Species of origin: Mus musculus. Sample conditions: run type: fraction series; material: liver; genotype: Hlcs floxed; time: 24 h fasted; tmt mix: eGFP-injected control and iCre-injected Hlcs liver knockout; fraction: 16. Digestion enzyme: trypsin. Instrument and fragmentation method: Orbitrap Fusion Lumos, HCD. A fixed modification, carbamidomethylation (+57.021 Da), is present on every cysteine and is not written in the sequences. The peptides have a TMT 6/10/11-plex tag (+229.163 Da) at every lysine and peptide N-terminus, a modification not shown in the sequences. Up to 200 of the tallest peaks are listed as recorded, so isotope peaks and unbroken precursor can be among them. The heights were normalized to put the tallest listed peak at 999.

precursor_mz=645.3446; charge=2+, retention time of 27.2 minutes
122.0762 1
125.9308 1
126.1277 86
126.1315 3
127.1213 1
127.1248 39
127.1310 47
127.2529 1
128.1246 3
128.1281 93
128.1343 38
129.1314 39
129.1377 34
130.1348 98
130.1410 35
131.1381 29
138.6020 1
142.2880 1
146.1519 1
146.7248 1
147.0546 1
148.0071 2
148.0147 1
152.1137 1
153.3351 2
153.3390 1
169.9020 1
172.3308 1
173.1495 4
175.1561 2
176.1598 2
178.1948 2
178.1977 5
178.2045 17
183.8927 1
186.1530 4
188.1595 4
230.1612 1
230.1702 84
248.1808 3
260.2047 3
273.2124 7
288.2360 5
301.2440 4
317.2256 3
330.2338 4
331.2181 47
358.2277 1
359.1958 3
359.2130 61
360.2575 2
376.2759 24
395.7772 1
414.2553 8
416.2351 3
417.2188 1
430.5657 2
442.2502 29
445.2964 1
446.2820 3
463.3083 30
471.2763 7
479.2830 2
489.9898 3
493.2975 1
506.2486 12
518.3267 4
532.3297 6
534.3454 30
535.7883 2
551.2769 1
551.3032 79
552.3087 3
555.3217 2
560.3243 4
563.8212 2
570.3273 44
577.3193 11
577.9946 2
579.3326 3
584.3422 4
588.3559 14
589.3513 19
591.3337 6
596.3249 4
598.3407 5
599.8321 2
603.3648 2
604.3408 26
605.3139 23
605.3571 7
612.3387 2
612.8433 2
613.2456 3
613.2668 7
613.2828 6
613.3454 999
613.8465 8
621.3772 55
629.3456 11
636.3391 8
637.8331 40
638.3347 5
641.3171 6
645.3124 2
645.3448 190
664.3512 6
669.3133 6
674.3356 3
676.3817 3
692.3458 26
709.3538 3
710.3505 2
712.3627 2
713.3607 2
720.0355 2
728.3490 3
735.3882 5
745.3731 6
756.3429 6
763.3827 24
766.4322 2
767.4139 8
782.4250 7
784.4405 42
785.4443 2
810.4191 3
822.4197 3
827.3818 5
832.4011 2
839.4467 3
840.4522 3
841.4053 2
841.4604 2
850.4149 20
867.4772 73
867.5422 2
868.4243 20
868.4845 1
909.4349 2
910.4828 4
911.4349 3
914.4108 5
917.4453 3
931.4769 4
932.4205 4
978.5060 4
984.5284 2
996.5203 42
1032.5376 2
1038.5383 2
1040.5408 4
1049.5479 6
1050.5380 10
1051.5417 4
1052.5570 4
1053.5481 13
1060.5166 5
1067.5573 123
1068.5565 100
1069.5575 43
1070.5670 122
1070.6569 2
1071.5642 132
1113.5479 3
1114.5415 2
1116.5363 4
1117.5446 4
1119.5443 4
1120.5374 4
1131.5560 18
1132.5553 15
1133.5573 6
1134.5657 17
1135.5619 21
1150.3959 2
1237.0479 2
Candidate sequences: {"EM[+15.9949]YSASK": "90%"}
Modified residues: oxidation on M2
Precursor error: +0.6 ppm
Neutral mass: 1288.675 Da
Residues whose order the peaks leave open: none
Fragment assignments: 613.3454 parent-CH4SO++, 645.3448 parent++, 130.1348 tag reporter, 128.1281 tag reporter, 126.1277 tag reporter, 230.1702 intact tag, 867.4772 y(6)-CH4SO, 359.2130 b(1), 621.3772 y(4), 331.2181 a(1), 127.1310 tag reporter, 784.4405 y(5), 129.1314 tag reporter, 127.1248 tag reporter, 128.1343 tag reporter, 130.1410 tag reporter, 129.1377 tag reporter, 534.3454 y(3), 463.3083 y(2), 442.2502 b(2)-CH4SO, 131.1381 tag reporter, 692.3458 b(4)-CH4SO, 763.3827 b(5)-CH4SO, 376.2759 y(1), 605.3139 b(3)-CH4SO, 850.4149 b(6)-CH4SO, 506.2486 b(2), 613.8465 parent-CH4SO++ isotope, 767.4139 y(5)-NH3, 636.3391 parent-H2O++, 641.3171 a(3), 756.3429 b(4), 669.3133 b(3), 827.3818 b(5), 914.4108 b(6), 931.4769 y(6), 728.3490 a(4), 446.2820 y(2)-NH3, 128.1246 tag reporter, 126.1315 tag reporter, 766.4322 y(5)-H2O, 603.3648 y(4)-H2O, 785.4443 y(5) isotope, 445.2964 y(2)-H2O, 868.4845 y(6)-CH4SO isotope, 127.1213 tag reporter